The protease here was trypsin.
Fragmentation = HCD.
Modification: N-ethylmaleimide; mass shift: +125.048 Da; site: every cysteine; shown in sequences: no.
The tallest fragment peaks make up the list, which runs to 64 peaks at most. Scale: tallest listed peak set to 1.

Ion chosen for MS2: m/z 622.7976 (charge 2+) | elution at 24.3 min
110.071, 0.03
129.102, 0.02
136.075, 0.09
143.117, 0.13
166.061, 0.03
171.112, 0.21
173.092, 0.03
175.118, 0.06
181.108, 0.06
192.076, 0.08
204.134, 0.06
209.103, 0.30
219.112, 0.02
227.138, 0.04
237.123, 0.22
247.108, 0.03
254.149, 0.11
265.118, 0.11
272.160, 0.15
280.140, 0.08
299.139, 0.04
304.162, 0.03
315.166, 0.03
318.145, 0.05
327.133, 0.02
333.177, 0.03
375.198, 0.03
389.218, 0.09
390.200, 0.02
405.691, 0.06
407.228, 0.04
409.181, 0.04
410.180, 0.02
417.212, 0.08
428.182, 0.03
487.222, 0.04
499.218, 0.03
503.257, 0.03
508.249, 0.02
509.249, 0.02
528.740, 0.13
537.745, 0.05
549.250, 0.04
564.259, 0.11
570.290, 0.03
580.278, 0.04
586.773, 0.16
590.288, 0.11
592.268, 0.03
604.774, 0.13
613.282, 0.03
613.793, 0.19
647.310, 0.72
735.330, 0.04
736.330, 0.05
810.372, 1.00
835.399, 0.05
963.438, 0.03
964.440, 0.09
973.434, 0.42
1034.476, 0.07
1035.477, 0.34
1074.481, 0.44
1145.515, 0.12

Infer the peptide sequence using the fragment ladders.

The neutral mass is 1243.581 Da for the 2+ precursor at m/z 622.7976.

In the y series, reading runs from the C-terminus and begins at water plus a proton (19.018):
y1 175.118: +156.100 = R
y2 304.162: +129.044 = E
y3 375.198: +71.036 = A
y4 503.257: +128.059 = Q
y5 590.288: +87.031 = S
y6 647.310: +57.022 = G
y7 810.372: +163.062 = Y
y8 973.434: +163.062 = Y
y9 1074.481: +101.047 = T
y10 1145.515: +71.034 = A
Beyond the last y ion, up to the whole peptide (MH+): 99.07 = V

b series, reading in from the N-terminus, initial value a proton (1.007):
b2 171.112: +170.105 = a mass that would fit A + V, or G + L/I
b3 272.160: +101.048 = T

So the match is VATYYGSQAER, and its mass works out to 1243.583 Da.

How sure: 99%
Ions assigned: 175.118 [y1] | 304.162 [y2] | 375.198 [y3] | 503.257 [y4] | 590.288 [y5] | 647.310 [y6] | 810.372 [y7] | 405.691 [y7^2] | 973.434 [y8] | 487.222 [y8^2] | 1074.481 [y9] | 537.745 [y9^2] | 1145.515 [y10] | 171.112 [b2] | 272.160 [b3] | 528.740 [y9-18^2] | 564.259 [y10-18^2] | 254.149 [b3-18] | 417.212 [b4-18] | 580.278 [b5-18] | 143.117 [a2] | 613.793 [p-18^2] | 173.092 [internal AT] | 237.123 [internal TY-28] | 247.108 [internal TY-18] | 265.118 [internal TY] | 299.139 [internal YY-28] | 327.133 [internal YY] | 428.182 [internal TYY] | 499.218 [internal ATYY] | 136.075 [imm Y]
Apparently also in the isolation window: AHAEVWSEEGK, 2+, precursor 621.79. Ions: 204.134 [y2] | 209.103 [b2] | 280.140 [b3] | 333.177 [y3] | 409.181 [b4] | 508.249 [b5] | 549.250 [y5] | 735.330 [y6] | 963.438 [y8] | 1034.476 [y9]